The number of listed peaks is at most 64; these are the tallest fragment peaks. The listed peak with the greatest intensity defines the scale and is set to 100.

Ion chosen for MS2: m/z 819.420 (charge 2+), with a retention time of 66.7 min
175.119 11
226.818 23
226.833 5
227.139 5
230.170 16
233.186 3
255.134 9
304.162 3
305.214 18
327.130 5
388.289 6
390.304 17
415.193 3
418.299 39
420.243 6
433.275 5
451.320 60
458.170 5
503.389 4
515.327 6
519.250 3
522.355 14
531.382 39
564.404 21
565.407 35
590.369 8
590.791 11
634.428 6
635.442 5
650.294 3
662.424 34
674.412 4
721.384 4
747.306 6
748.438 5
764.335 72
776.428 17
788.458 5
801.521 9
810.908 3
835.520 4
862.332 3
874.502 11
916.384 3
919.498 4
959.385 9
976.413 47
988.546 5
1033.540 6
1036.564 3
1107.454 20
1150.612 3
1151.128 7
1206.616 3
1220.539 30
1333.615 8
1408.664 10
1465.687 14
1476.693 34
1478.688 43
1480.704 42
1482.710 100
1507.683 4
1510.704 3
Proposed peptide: [TMTpro]-LLMPDNMSQER [0.99]
Monoisotopic mass: 1636.8238 Da | Intensity explained: 41%
Peaks accounted for: 175.12 y1, 304.16 y2, 519.25 y4, 650.29 y5, 764.34 y6, 976.41 y8, 1107.45 y9, 1220.54 y10, 418.30 b1, 531.38 b2, 662.42 b3, 874.50 b5, 988.55 b6, 1206.62 b8, 415.19 y3-NH3, 747.31 y6-NH3, 862.33 y7-NH3, 959.39 y8-NH3, 390.30 a1, 503.39 a2, 634.43 a3, 810.91 parent-NH3^2, 327.13 PDN internal, 458.17 MPDN internal, 305.21 intact tag

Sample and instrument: The proteins were cleaved with trypsin. The instrument used was Orbitrap Fusion Lumos.